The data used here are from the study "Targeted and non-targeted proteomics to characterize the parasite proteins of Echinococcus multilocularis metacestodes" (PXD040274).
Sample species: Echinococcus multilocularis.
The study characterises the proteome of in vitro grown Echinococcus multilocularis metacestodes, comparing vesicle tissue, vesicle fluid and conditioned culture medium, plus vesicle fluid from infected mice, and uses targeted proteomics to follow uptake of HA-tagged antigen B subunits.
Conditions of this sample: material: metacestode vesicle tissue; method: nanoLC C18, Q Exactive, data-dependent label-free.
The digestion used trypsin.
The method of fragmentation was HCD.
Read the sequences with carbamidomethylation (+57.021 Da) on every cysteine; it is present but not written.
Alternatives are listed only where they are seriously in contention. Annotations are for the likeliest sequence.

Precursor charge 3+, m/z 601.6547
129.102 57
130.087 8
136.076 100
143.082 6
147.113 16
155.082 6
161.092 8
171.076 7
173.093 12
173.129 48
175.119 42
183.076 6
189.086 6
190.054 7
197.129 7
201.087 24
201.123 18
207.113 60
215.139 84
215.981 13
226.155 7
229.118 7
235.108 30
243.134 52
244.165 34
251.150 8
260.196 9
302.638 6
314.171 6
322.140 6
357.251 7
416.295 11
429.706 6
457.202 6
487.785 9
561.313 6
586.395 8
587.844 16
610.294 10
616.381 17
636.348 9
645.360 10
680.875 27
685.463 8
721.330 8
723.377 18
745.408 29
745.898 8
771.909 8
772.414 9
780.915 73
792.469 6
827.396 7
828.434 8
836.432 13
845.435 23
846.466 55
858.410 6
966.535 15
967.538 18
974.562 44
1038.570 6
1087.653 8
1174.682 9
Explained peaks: 173.093: int(EA-CO), 173.129: int(SI-CO), 175.119: y1, 183.076: int(EA-H2O), 201.087: int(EA), 201.123: int(SI), 215.139: a2, 243.134: b2, 314.171: b3, 416.295: y3, 487.785: y8^2, 587.844: y10^2, 616.381: y5, 636.348: y11-H2O^2, 645.360: y11^2, 680.875: y12^2, 771.909: y14-H2O^2, 772.414: y14-H2O^2 iso1, 780.915: y14^2, 836.432: y15-H2O^2, 845.435: y15^2, 846.466: y7, 974.562: y8, 1087.653: y9, 1174.682: y10
Match: LEAEADSIKTEAEIKR, confident
Formula: C76H131N21O29 | Precursor mass error: +0.1 ppm | Intensity explained: 52% | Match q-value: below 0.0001 | Precursor neutral mass: 1801.942 Da